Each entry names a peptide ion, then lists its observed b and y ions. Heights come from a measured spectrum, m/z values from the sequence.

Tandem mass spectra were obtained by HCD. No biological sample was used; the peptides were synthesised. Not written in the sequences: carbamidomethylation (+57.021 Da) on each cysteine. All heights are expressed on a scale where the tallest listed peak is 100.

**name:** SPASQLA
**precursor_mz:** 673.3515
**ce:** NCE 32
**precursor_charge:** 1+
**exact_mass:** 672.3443
MZ;Int.;annotation
185.0921;44;b2
203.1390;13;y2
256.1292;97;b3
331.1976;8;y3
343.1612;46;b4
471.2198;100;b5
584.3038;53;b6
586.3195;11;y6

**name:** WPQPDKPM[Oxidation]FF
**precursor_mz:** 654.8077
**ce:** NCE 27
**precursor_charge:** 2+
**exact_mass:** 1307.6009
MZ;Int.;annotation
166.0863;58;y1
284.1393;14;b2
313.1547;43;y2
412.1979;19;b3
557.2429;23;y4
561.7681;39;y9^2
685.3378;9;y5
752.3726;6;b6
897.4175;100;y7
1025.4761;11;y8
1122.5288;21;y9

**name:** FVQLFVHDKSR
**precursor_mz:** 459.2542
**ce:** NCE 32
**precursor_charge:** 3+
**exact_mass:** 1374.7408
MZ;Int.;annotation
175.1190;10;y1
247.1441;25;b2
262.1510;8;y2
321.6695;66;y5^2
371.2037;59;y6^2
375.2027;8;b3
390.2459;46;y3
444.7379;51;y7^2
488.2867;2;b4
501.2800;53;y8^2
505.2729;54;y4
557.8058;14;b9^2
565.3093;32;y9^2
614.8435;24;y10^2
642.3318;100;y5
741.4002;54;y6
888.4686;69;y7
1001.5527;17;y8

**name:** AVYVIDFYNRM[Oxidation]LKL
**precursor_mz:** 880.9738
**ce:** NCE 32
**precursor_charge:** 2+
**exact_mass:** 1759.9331
MZ;Int.;annotation
171.1128;22;b2
260.1969;17;y2
334.1761;100;b3
373.2809;2;y3
433.2445;36;b4
520.3163;2;y4
546.3286;4;b5
550.7997;1;y8^2
608.3132;3;y9^2
621.3193;1;b10^2
661.3555;3;b6
664.8552;6;y10^2
676.4174;3;y5
714.3894;5;y11^2
790.4604;4;y6
795.9211;8;y12^2
808.4240;2;b7
953.5237;8;y7
1085.5303;4;b9
1100.5922;12;y8
1215.6190;20;y9
1241.6313;2;b10
1328.7031;18;y10
1427.7715;4;y11
1501.7509;2;b12
1590.8348;2;y12

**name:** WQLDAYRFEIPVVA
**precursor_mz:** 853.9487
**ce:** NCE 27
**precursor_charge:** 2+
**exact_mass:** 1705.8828
MZ;Int.;annotation
189.1234;33;y2
315.1452;31;b2
385.2445;89;y4
428.2292;3;b3
498.3286;4;y5
605.2880;12;b9^2
661.8300;20;b10^2
710.3564;39;b11^2
759.8906;14;b12^2
809.4248;5;b13^2
930.5407;5;y8
933.4577;4;b7
1080.5261;4;b8
1093.6040;5;y9
1164.6411;3;y10
1209.5687;36;b9
1279.6681;9;y11
1322.6528;100;b10
1392.7522;14;y12
1518.7739;15;b12
1520.8108;4;y13

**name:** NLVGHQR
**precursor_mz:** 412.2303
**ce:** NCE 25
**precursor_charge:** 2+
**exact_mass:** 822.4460
MZ;Int.;annotation
175.1190;4;y1
228.1343;39;b2
249.1326;3;y4^2
298.6668;25;y5^2
303.1775;5;y2
327.2027;14;b3
355.2088;12;y6^2
440.2365;7;y3
497.2579;82;y4
521.2831;1;b5
596.3263;100;y5
709.4104;2;y6

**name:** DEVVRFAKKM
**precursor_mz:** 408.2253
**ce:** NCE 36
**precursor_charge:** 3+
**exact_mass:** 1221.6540
MZ;Int.;annotation
150.0583;30;y1
239.1463;12;y4^2
245.0768;81;b2
278.1533;65;y2
300.1610;1;b5^2
344.1452;5;b3
390.7311;23;y6^2
440.2653;91;y7^2
477.2854;3;y4
489.7995;100;y8^2
537.3087;2;b9^2
554.3208;10;y9^2
599.3148;2;b5
624.3538;4;y5
780.4549;3;y6
879.5233;2;y7
945.5153;2;b8

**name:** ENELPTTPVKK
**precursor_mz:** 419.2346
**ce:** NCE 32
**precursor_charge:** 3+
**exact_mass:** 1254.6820
MZ;Int.;annotation
147.1128;23;y1
236.1681;22;y4^2
244.0928;19;b2
275.2078;42;y2
286.6920;3;y5^2
373.1354;23;b3
374.2762;12;y3
385.7422;80;y7^2
442.2842;3;y8^2
471.3289;100;y4
486.2195;10;b4
572.3766;36;y5
583.2722;1;b5
673.4243;36;y6
770.4771;25;y7
883.5612;1;y8

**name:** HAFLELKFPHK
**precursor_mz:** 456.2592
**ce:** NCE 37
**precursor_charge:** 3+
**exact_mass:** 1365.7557
MZ;Int.;annotation
147.1128;25;y1
191.1159;14;y3^2
209.1033;100;b2
284.1717;50;y2
328.6976;2;y5^2
356.1717;63;b3
381.2245;69;y3
385.2396;2;y6^2
469.2558;44;b4
493.7766;2;b8^2
528.2929;27;y4
598.2984;45;b5
615.3557;2;y10^2
656.3879;12;y5
711.3824;12;b6
769.4719;7;y6
839.4774;2;b7
898.5145;5;y7
986.5458;1;b8
1011.5986;2;y8

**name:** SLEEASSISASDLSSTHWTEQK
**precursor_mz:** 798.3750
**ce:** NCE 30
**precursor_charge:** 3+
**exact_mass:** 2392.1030
MZ;Int.;annotation
147.1128;14;y1
201.1234;100;b2
275.1714;19;y2
330.1660;41;b3
404.2140;7;y3
459.2086;25;b4
505.2617;28;y4
530.2457;15;b5
608.8015;6;y10^2
666.3149;8;y11^2
691.3409;33;y5
709.8309;29;y12^2
745.3495;26;y13^2
788.8655;93;y14^2
828.3999;25;y6
845.4076;35;y15^2
888.9236;44;y16^2
929.4476;18;y7
932.4396;57;y17^2
967.9581;36;y18^2
1016.4796;27;y8
1032.4795;21;y19^2
1097.0007;22;y20^2
1103.5116;51;y9
1216.5957;17;y10
1331.6227;25;y11
1418.6547;29;y12
1489.6918;15;y13
1576.7238;26;y14

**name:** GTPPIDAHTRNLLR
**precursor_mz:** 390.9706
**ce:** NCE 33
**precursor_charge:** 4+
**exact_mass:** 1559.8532
MZ;Int.;annotation
159.0764;24;b2
175.1190;35;y1
288.2030;4;y2
303.8508;10;y7^3
327.5298;10;y8^3
336.2192;1;y5^2
365.8721;2;y9^3
386.7430;23;y6^2
401.2871;2;y3
403.5668;2;y10^3
435.9177;42;y11^3
455.2725;14;y7^2
466.2660;1;b5
468.2686;14;y12^3
490.7910;82;y8^2
515.3300;5;y4
548.3045;100;y9^2
604.8466;78;y10^2
653.3729;99;y11^2

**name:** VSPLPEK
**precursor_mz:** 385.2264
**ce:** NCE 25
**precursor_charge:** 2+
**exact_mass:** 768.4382
MZ;Int.;annotation
147.1128;5;y1
187.1077;49;b2
276.1554;2;y2
292.1761;100;y5^2
335.6921;9;y6^2
373.2082;91;y3
486.2922;10;y4
583.3450;99;y5
670.3770;29;y6

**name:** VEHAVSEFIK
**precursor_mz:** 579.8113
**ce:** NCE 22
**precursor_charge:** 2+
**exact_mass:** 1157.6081
MZ;Int.;annotation
147.1128;7;y1
229.1183;6;b2
260.1969;2;y2
366.1772;15;b3
407.2653;3;y3
437.2143;9;b4
465.7558;100;y8^2
530.2771;14;y9^2
536.2827;7;b5
623.3399;9;y5
722.4083;13;y6
752.3574;3;b7
793.4454;20;y7
899.4258;6;b8
930.5043;12;y8
1012.5098;6;b9

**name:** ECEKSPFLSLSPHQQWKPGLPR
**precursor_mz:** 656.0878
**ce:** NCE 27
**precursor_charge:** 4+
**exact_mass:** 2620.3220
MZ;Int.;annotation
270.1686;26;y5^2
290.0805;9;b2
416.2316;9;y10^3
439.6893;4;b7^2
448.5826;17;y11^3
477.5932;4;y12^3
496.2313;4;b8^2
515.2879;4;y13^3
539.3300;83;y5
539.7473;4;b9^2
544.2986;9;y14^3
581.9933;9;y15^3
623.8438;26;y10^2
639.8054;4;b11^2
663.3670;9;y17^3
672.3702;100;y11^2
692.3777;9;y18^3
715.8862;61;y12^2
772.4282;39;y13^2
778.0902;9;y20^3
815.9443;87;y14^2
872.4863;26;y15^2
878.3713;22;b7
884.9198;4;b15^2
977.9595;4;b16^2
991.4553;4;b8
1078.4874;9;b9
1109.6215;9;y9